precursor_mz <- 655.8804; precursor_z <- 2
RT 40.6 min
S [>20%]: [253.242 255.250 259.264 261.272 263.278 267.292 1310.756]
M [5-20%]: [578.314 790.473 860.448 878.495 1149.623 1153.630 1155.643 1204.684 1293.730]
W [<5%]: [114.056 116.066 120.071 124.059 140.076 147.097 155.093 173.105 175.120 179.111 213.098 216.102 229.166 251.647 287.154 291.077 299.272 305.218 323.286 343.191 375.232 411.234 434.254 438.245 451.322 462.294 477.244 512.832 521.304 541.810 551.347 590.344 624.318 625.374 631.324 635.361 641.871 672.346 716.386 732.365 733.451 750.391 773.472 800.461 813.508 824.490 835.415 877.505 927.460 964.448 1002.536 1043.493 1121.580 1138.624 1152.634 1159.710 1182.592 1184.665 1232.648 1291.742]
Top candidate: [+304.2071]-ESGPGQK[+304.2071], 0.90
Intensity explained: 16% | Organism: Cricetulus griseus | Precursor neutral mass: 1309.746 Da | Order not shown by the fragments: P4-Q6
Peaks accounted for:
* 1310.756 = p
* 578.314 = b3
* 860.448 = b6
* 790.473 = y5
* 733.451 = y4
* 434.254 = b1
* 877.505 = y6
* 451.322 = y1

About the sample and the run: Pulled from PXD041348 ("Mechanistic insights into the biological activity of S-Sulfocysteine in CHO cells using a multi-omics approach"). The sample analysed here came from Cricetulus griseus. Conditions of this sample: run type: fraction series; strain: CHO-K1 GS; material: cells; extract: tryptic peptides, high pH reversed-phase fraction; fraction: fraction 2. Digestion was done with trypsin. Acquired on timsTOF Pro.